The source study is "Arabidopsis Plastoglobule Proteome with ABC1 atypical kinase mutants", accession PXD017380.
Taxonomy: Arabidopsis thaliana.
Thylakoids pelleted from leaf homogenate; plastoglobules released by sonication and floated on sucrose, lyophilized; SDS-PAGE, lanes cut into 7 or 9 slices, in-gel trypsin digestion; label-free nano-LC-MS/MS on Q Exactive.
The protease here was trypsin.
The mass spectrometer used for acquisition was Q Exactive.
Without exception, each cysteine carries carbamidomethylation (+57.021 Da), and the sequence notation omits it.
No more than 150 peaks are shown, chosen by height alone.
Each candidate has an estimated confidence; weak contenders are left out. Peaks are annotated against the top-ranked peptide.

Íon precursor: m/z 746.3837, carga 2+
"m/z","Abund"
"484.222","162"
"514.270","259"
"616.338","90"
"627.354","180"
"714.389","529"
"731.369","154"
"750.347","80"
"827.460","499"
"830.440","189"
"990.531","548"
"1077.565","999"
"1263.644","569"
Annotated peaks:
1077.565 → y9+
1263.644 → y10+
990.531 → y8+
714.389 → y6+
827.460 → y7+
514.270 → y4+
627.354 → y5+
484.222 → b4-H2O+
Putative peptide: DIWSYISLGYFK (0.99)
PTMs: none | Calculated monoisotopic mass: 1490.7446 Da | Precursor mass error: +5.5 ppm | Cleavages seen: 7 of 11 | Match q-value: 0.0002